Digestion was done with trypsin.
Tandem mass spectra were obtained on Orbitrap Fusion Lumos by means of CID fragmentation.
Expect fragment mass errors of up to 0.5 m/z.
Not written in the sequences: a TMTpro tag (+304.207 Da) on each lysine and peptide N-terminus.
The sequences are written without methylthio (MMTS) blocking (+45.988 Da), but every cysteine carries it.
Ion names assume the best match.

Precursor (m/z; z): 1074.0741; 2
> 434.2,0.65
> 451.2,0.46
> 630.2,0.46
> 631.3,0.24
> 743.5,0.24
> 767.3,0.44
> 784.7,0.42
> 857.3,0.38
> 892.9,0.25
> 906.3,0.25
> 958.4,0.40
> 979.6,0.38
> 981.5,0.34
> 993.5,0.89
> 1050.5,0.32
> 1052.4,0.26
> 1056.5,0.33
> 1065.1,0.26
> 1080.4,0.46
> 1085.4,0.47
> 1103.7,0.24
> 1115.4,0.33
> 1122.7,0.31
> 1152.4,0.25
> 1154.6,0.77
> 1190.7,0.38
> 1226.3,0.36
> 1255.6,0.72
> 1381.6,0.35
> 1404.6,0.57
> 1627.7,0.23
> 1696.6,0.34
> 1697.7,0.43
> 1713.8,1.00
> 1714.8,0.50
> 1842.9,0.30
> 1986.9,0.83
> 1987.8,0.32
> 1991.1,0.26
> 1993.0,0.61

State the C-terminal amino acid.
Lysine [K].

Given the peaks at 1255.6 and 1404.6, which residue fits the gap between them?
Taking the difference yields 149.0, in agreement with cysteine (C) with methylthio (MMTS) blocking, residue mass 149.0.

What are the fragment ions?
451.2 (y1 +K); 958.4 (y6); 1154.6 (y8 +PV); 1255.6 (y9 +T); 1404.6 (y10 +C); 1713.8 (y13 +PVI); 857.3 (y13++); 434.2 (b1 +E); 630.2 (b3 +PV); 743.5 (b4 +I); 993.5 (b6 +CT); 1065.1 (precursor-H2O++); 631.3 (b3 13C); 1714.8 (y13 13C)

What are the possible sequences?
  EPVICTPVSSGFEK: 0.99

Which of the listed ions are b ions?
b1, b3, b4 and b6.